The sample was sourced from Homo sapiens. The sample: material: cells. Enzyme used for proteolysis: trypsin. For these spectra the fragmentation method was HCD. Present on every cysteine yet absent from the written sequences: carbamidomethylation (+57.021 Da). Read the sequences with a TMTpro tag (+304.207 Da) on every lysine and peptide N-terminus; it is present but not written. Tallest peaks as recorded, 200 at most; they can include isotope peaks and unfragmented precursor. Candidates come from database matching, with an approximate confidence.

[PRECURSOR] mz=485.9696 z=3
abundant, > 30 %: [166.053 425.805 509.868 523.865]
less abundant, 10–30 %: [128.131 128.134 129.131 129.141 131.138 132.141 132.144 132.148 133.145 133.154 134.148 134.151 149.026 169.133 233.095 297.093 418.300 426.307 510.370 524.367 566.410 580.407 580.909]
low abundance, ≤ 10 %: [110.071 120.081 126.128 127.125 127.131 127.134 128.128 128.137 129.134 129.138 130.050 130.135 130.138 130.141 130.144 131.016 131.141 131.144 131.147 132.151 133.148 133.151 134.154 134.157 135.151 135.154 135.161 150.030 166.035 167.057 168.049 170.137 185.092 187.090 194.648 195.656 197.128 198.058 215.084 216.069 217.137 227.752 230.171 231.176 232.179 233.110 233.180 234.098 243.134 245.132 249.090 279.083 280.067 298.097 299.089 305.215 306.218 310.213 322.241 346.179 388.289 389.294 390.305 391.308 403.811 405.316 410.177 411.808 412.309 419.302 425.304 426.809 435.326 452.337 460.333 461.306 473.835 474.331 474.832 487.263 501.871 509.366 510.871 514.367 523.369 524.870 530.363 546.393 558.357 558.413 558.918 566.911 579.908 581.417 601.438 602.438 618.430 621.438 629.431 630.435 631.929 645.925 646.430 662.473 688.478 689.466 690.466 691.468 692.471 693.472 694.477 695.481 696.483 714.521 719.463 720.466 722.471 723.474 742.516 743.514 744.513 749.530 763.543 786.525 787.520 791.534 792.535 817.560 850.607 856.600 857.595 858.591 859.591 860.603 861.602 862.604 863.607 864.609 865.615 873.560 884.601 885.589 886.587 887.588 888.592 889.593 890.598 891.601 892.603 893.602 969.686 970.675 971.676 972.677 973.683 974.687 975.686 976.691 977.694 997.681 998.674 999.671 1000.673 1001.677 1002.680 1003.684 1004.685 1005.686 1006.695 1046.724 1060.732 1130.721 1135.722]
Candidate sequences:
1. IKPVLMM(+15.99) | secure, 98%
Calculated monoisotopic mass: 1454.8850 Da; Precursor mass error: +1.3 ppm; Intensity explained: 72%; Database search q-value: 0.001; Species: Homo sapiens; Cleavage: one end was not made by the enzyme; Order not shown by the fragments: none
Explained peaks: 166.053 (y1), 297.093 (y2), 410.177 (y3), 418.300 (b1), 850.607 (b2), 425.805 (b2(2+)), 474.331 (b3(2+)), 1046.724 (b4), 523.865 (b4(2+)), 580.407 (b5(2+)), 645.925 (b6(2+)), 233.095 (y2-CH4SO), 279.083 (y2-H2O), 346.179 (y3-CH4SO), 390.305 (a1), 169.133 (internal PV-CO), 197.128 (internal PV), 217.137 (internal LM-CO), 245.132 (internal LM), 310.213 (internal PVL), 530.363 (internal KP), 629.431 (internal KPV), 742.516 (internal KPVL), 305.215 (tag ion), 126.128 (reporter ion), 127.125 (reporter ion), 127.131 (reporter ion), 127.134 (reporter ion), 128.128 (reporter ion), 128.131 (reporter ion), 128.134 (reporter ion), 128.137 (reporter ion), 129.131 (reporter ion), 129.134 (reporter ion), 129.138 (reporter ion), 129.141 (reporter ion), 130.135 (reporter ion), 130.138 (reporter ion), 130.141 (reporter ion), 130.144 (reporter ion), 131.138 (reporter ion), 131.141 (reporter ion), 131.144 (reporter ion), 131.147 (reporter ion), 132.141 (reporter ion), 132.144 (reporter ion), 132.148 (reporter ion), 132.151 (reporter ion), 133.145 (reporter ion), 133.148 (reporter ion), 133.151 (reporter ion), 133.154 (reporter ion), 134.148 (reporter ion), 134.151 (reporter ion), 134.154 (reporter ion), 134.157 (reporter ion), 135.151 (reporter ion), 135.154 (reporter ion), 135.161 (reporter ion), 167.057 (y1 13C), 170.137 (internal PV-CO 13C), 234.098 (y2-CH4SO 13C), 298.097 (y2 13C), 306.218 (tag ion 13C), 391.308 (a1 13C), 419.302 (b1 13C), 426.307 (b2(2+) 13C), 426.809 (b2(2+) 13C2), 474.832 (b3(2+) 13C), 524.367 (b4(2+) 13C), 524.870 (b4(2+) 13C2), 580.909 (b5(2+) 13C), 630.435 (internal KPV 13C), 646.430 (b6(2+) 13C), 743.514 (internal KPVL 13C), 744.513 (internal KPVL 13C2)